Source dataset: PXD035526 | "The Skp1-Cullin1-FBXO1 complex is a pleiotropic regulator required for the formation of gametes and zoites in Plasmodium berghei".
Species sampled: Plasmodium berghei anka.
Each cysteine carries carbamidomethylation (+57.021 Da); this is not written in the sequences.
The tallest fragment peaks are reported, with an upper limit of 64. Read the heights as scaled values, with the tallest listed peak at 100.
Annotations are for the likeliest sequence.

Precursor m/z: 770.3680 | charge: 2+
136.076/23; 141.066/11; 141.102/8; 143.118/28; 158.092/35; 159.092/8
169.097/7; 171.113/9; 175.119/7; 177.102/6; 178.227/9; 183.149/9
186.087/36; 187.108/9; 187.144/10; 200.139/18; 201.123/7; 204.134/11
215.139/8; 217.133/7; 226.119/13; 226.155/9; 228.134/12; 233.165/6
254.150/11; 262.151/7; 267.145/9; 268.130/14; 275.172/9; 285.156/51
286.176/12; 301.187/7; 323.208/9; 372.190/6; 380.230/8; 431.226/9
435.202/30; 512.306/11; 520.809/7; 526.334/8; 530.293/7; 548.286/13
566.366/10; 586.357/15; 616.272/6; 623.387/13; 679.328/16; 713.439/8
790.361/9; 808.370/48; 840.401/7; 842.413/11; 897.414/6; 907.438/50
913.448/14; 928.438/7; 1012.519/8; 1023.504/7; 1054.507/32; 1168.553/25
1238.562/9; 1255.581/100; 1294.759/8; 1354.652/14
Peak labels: 143.118: int. AV-CO | 158.092: a2 | 171.113: int. AV | 186.087: b2 | 187.108: y2-NH3 | 204.134: y2 | 267.145: b3-H2O | 268.130: b3-NH3 | 275.172: y3 | 285.156: b3 | 372.190: b4 | 435.202: y4 | 548.286: y5 | 616.272: b6-NH3 | 679.328: y6 | 790.361: y7-H2O | 808.370: y7 | 907.438: y8 | 1054.507: y9 | 1168.553: y10 | 1238.562: y11-NH3 | 1255.581: y11 | 1354.652: y12
Match: NAVSNFVEMLCAGK, 0.99
Calculated mass: 1538.7221 Da | Explained intensity: 60% | Backbone bonds with an ion: 11 of 13 | Order not shown by the fragments: N1-A2, G13-K14